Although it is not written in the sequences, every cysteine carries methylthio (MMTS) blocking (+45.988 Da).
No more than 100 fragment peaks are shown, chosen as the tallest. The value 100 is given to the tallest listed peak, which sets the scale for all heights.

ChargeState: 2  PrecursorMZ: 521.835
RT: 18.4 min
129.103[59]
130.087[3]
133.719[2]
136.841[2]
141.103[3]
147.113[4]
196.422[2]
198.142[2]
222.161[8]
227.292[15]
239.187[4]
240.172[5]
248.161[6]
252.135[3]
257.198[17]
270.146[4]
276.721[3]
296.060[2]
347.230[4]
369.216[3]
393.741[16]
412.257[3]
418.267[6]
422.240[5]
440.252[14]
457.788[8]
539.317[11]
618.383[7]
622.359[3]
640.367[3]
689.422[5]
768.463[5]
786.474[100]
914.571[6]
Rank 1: KKPATVAVTK, probability 0.99
Chemical formula: C47H87N13O13; Monoisotopic mass: 1041.6546 Da; Share of listed intensity explained: 84%; Bond coverage: 8 of 9; Order not shown by the fragments: T5-V6
Peaks accounted for: 129.103 [y1-18], 130.087 [y1-17], 147.113 [y1], 239.187 [b2-18], 240.172 [b2-17], 248.161 [y2], 252.135 [int. PAT-18], 257.198 [b2], 270.146 [int. PAT], 347.230 [y3], 369.216 [int. PATV], 393.741 [y8^2+], 418.267 [y4], 440.252 [int. PATVA], 457.788 [y9^2+], 539.317 [int. PATVAV], 618.383 [y6], 689.422 [y7], 768.463 [y8-18], 786.474 [y8], 914.571 [y9]

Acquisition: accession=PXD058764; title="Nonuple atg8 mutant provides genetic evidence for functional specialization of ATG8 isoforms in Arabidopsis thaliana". The material is from Arabidopsis thaliana. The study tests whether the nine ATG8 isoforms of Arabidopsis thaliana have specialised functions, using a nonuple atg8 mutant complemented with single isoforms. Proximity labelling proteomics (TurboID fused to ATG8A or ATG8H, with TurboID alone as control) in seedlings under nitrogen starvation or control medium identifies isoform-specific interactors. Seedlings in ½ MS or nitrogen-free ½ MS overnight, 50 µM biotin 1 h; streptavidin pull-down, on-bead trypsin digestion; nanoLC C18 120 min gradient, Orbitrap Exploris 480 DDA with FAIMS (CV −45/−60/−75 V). Conditions of this sample: strain: Col-0; material: seedlings, 7-day-old; extract: streptavidin pull-down of biotinylated proteins, on-bead trypsin digest. Proteolytic enzyme: trypsin. Mass spectrometer: Orbitrap Exploris 480. Fragmentation method: HCD.